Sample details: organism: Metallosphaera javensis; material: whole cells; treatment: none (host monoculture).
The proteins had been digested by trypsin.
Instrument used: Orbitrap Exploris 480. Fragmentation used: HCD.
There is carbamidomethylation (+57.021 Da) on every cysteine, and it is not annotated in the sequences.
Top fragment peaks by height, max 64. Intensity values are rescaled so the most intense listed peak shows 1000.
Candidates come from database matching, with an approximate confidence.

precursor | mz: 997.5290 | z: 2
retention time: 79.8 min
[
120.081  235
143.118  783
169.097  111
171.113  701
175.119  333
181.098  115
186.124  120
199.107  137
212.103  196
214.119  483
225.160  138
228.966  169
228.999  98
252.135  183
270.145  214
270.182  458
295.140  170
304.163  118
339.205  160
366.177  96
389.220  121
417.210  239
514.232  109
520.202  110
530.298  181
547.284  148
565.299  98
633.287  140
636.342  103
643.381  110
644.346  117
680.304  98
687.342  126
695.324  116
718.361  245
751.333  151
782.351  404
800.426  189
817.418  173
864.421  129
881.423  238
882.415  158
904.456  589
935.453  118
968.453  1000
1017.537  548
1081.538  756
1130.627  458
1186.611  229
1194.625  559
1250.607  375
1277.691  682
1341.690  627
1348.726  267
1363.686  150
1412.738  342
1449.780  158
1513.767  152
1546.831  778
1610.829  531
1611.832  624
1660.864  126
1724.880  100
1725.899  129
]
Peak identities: 120.08: immonium F; 143.12: a2; 171.11: b2; 175.12: y1; 181.10: PT-H2O internal; 186.12: VN-CO internal; 199.11: PT internal; 212.10: NP internal; 214.12: VN internal; 252.14: PTA-H2O internal; 270.15: PTA internal; 270.18: b3; 304.16: y2; 530.30: PTAFL internal; 565.30: b6-NH3; 636.34: b7-NH3; 643.38: PTAFLL internal; 695.32: y5; 718.36: y6-CH4SO; 782.35: y6; 800.43: b8; 881.42: y7; 904.46: y8-CH4SO; 968.45: y8; 1017.54: y9-CH4SO; 1081.54: y9; 1130.63: y10-CH4SO; 1194.63: y10; 1277.69: y11-CH4SO; 1341.69: y11; 1348.73: y12-CH4SO; 1412.74: y12; 1449.78: y13-CH4SO; 1513.77: y13; 1546.83: y14-CH4SO; 1610.83: y14; 1611.83: y14 isotope; 1660.86: y15-CH4SO; 1724.88: y15
Possible peptides: {"GIVNPTAFLLSVSMM[Oxidation]LER": "50%", "GIVNPTAFLLSVSM[Oxidation]MLER": "45%"}
The peaks do not settle the modification site.
Neutral mass: 1993.043 Da
Looks chimeric with: DGFAELISDLAIAGSVM[Oxidation]DR/2 at m/z 998.49, with 520.20: b5; 633.29: b6; 680.30: y6; 864.42: y8; 1250.61: y12; 1363.69: y13